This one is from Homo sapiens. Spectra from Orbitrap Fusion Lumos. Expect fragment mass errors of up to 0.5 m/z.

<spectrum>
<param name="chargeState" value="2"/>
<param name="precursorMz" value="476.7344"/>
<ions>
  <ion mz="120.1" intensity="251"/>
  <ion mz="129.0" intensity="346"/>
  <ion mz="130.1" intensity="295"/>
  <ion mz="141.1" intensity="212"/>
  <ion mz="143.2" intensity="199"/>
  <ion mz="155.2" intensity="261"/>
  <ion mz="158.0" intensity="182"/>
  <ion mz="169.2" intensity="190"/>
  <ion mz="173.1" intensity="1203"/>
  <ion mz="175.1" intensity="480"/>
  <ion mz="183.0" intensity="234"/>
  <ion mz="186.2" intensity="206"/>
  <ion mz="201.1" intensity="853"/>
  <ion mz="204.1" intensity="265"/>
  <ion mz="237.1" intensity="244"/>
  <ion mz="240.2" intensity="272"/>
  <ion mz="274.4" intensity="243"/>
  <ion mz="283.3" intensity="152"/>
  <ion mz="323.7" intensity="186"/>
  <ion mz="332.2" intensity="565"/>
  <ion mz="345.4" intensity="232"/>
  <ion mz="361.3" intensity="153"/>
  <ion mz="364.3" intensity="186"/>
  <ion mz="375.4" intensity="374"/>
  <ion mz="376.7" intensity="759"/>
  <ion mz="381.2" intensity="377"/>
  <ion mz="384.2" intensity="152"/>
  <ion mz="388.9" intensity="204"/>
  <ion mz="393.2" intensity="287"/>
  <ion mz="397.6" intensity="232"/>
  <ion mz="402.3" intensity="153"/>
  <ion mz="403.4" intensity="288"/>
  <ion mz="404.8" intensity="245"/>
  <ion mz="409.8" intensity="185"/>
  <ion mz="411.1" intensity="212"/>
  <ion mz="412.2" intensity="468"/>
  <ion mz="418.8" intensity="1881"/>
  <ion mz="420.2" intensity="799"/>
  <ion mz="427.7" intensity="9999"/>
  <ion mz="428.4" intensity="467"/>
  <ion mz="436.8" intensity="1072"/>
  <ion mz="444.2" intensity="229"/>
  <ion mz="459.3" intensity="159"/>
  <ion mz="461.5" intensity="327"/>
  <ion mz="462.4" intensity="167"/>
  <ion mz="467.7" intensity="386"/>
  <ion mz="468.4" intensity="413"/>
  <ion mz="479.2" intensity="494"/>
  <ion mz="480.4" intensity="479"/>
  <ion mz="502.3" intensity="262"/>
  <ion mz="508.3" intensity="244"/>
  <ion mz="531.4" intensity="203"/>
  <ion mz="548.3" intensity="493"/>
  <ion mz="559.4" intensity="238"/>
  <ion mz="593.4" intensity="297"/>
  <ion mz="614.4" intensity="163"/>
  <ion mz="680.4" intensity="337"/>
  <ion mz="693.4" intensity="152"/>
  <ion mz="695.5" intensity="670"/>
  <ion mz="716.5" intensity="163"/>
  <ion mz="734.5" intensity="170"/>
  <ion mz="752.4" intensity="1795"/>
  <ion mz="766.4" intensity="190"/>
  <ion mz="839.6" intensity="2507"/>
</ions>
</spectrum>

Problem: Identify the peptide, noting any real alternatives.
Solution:
- LSGS[Phospho]PRQK [90%]

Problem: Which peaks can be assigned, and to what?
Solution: {"427.7": "prec-H3PO4++", "839.6": "y7+", "752.4": "y6+", "173.1": "a2+", "201.1": "b2+", "695.5": "y5+", "240.2": "b3-H2O+"}

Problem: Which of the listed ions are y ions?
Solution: y5, y6 and y7.

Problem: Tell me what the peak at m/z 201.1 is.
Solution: For m/z 201.1, the assignment is b2+: the first 2 residues (LS), charge 1+.